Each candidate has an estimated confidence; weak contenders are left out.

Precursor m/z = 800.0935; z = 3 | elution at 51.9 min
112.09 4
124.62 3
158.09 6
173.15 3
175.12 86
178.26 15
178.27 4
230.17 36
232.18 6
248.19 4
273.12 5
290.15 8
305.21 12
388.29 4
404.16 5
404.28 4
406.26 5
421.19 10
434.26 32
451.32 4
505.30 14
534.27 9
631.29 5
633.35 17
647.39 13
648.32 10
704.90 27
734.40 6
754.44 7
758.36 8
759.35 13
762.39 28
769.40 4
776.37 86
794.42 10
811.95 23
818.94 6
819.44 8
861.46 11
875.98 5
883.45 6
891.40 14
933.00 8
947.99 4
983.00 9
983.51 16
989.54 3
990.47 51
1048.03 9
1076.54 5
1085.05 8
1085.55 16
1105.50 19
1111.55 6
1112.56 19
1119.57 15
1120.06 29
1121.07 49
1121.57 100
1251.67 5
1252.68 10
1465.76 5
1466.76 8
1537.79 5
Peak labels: 112.09 = immonium R-NH3 | 158.09 = y1-NH3 | 175.12 = y1 | 273.12 = y2-NH3 | 290.15 = y2 | 305.21 = intact tag | 404.16 = y3-NH3 | 406.26 = a1 | 421.19 = y3 | 434.26 = b1 | 505.30 = b2 | 534.27 = y4 | 631.29 = y5-NH3 | 633.35 = b3 | 647.39 = b6++ | 648.32 = y5 | 704.90 = b7++ | 734.40 = a4 | 754.44 = b8++ | 758.36 = y6-H2O | 759.35 = y6-NH3 | 762.39 = b4 | 769.40 = y10++ | 776.37 = y6 | 794.42 = precursor-NH3+++ | 811.95 = b9++ | 818.94 = y11++ | 819.44 = y11++ M+1 | 861.46 = b5 | 875.98 = b10++ | 883.45 = y12++ | 891.40 = y7 | 933.00 = b11++ | 983.00 = y14++ | 983.51 = y14++ M+1 | 989.54 = b12++ | 990.47 = y8 | 1105.50 = y9 | 1537.79 = y10
Rank 1: (tmtpro)-EAQEVK(tmtpro)DVDQNLMDR
Estimated probability: 99%
Other possibilities: none in contention
Mods: a TMTpro tag on the N-terminus and a TMTpro tag on K6
Theoretical neutral mass: 2397.2455 Da
Matched intensity: 62%
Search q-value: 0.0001
Protein match: Laminin subunit gamma-1 (Lamc1, P02468)
Position in protein: 1086-1100
Measured neutral mass: 2397.259 Da
Order taken from the database: none

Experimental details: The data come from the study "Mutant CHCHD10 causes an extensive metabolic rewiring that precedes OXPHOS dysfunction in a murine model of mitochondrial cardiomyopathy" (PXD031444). The sample was taken from Mus musculus. Protease for the digest: trypsin. Precursors were fragmented using HCD; instrument: Orbitrap Fusion Lumos.